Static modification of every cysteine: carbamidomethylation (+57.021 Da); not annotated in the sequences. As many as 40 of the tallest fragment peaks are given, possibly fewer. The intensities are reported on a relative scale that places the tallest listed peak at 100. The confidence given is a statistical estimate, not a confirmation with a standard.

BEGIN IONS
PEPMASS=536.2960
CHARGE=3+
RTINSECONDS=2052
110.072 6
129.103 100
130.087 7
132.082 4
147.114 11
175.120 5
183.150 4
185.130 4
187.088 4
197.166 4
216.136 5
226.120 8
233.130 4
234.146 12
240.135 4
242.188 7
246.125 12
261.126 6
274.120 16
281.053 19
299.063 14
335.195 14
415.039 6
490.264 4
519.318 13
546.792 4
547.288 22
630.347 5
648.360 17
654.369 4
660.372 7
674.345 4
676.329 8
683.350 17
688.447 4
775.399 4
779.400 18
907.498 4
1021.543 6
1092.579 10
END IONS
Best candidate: IKSWANKMEALTSK
Confidence: 99%
Competing matches: none
Molecular formula: C71H119N19O21S; Intensity explained: 59%; Backbone bonds with an ion: 10 of 13; Source protein: Prolyl 4-hydroxylase subunit alpha-2 (P4HA2, O15460); Protein positions: 58-71; Precursor neutral mass: 1605.866 Da
Peaks accounted for: 129.103 [y1-H2O], 130.087 [y1-NH3], 147.114 [y1], 216.136 [y2-H2O], 234.146 [y2], 242.188 [b2], 335.195 [y3], 519.318 [y5], 546.792 [y10²⁺], 630.347 [y6-H2O], 648.360 [y6], 674.345 [y12-H2O²⁺], 683.350 [y12²⁺], 779.400 [y7], 907.498 [y8], 1021.543 [y9], 1092.579 [y10]

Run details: organism=Homo sapiens. Peptides were produced with trypsin as the protease. Fragmentation was done with HCD.